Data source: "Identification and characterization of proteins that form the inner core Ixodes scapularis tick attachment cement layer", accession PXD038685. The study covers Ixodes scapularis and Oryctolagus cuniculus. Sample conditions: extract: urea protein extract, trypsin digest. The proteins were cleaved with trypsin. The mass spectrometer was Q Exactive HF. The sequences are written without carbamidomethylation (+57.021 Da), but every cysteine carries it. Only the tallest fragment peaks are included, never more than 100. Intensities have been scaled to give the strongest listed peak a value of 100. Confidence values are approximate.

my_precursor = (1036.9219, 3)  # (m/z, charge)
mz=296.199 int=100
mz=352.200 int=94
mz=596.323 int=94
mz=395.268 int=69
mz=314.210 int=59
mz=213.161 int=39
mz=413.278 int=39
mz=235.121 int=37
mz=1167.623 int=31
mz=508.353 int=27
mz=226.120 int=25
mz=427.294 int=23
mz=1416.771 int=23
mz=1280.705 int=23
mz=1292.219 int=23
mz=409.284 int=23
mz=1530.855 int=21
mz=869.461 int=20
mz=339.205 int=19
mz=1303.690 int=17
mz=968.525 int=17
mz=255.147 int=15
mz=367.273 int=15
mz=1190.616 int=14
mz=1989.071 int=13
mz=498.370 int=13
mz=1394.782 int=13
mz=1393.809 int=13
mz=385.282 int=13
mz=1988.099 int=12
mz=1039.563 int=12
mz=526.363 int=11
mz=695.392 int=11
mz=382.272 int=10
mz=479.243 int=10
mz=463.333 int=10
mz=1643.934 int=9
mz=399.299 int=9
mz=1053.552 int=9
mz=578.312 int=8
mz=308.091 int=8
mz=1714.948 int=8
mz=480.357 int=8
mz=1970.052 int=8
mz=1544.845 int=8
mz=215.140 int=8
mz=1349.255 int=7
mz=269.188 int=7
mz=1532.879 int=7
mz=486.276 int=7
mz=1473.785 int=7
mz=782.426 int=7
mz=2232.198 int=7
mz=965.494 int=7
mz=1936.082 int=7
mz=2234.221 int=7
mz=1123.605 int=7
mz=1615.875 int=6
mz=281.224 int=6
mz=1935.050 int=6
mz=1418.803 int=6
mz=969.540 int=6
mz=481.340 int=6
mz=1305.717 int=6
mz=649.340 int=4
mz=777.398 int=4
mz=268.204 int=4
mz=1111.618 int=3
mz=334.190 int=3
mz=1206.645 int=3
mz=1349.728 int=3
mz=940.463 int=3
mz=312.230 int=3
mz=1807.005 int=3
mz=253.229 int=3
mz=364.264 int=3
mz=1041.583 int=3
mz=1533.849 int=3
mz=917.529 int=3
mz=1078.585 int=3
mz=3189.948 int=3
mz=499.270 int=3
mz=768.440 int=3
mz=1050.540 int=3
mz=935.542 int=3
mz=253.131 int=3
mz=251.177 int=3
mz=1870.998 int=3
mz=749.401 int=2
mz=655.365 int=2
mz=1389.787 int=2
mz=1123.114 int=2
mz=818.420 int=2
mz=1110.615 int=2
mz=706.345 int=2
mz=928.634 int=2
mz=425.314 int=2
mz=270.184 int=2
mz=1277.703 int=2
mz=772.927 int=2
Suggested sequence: VLTVLPQIFYGAYLHLLGAAVSSVPFPHV
Assignment confidence: near certain
PTMs: none
Elemental formula: C152H230N34O36
Theoretical neutral mass: 3107.7212 Da
Precursor mass error: +7.3 ppm
Intensity explained: 67%
Cleavages seen: 19 of 28
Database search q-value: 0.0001
Observed mass: 3107.744 Da
Residues whose order the peaks leave open: V1-L2, P6-Y10, G11-A12, H15-L16, G18-A19, H28-V29
Labelled peaks: 213.161 -> b2 | 215.140 -> LT internal | 226.120 -> PQ internal | 235.121 -> PH internal | 255.147 -> y2 | 296.199 -> b3-H2O | 314.210 -> b3 | 334.190 -> y3-H2O | 339.205 -> LPQ internal | 352.200 -> y3 | 385.282 -> a4 | 395.268 -> b4-H2O | 413.278 -> b4 | 427.294 -> LTVL internal | 479.243 -> PFPH internal | 486.276 -> PQIF internal | 498.370 -> a5 | 499.270 -> y4 | 508.353 -> b5-H2O | 526.363 -> b5 | 596.323 -> y5 | 649.340 -> PQIFY internal | 695.392 -> y6 | 782.426 -> y7 | 869.461 -> y8 | 968.525 -> y9 | 1039.563 -> y10 | 1167.623 -> y12 | 1280.705 -> y13 | 1418.803 -> b27-H2O++ | 1530.855 -> y15 | 1643.934 -> y16 | 1807.005 -> y17 | 1935.050 -> y19